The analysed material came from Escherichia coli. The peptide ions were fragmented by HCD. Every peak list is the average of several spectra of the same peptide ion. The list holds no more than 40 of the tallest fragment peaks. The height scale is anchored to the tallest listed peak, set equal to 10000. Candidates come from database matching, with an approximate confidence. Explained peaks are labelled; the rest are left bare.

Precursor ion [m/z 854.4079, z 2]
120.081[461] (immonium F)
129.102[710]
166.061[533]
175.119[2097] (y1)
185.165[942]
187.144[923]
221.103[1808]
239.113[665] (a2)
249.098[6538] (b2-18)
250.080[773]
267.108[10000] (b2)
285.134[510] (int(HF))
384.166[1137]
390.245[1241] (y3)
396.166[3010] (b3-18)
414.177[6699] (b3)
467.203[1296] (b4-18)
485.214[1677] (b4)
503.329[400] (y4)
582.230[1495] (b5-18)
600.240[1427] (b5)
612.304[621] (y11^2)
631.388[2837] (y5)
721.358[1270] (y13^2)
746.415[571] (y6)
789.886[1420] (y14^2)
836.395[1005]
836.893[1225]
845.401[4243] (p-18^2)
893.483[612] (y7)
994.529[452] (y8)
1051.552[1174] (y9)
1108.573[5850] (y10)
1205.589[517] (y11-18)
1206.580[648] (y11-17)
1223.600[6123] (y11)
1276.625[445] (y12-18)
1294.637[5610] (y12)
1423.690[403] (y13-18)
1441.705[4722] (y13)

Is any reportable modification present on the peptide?
Reportable modification: yes; deamidation on N5.

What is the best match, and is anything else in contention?
EHFAN[+0.9840]GGTFDQISKR, probability 0.99

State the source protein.
Sulfate-binding protein (sbp, P0AG78), residues 315 to 329.

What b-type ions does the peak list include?
b2, b3, b4 and b5.

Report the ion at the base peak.
The signal at m/z 267.108 is annotated b2: the first 2 residues (EH), charge 1+.

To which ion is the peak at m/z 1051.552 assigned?
The peak at m/z 1051.552 is y9: the last 9 residues (GTFDQISKR), charge 1+.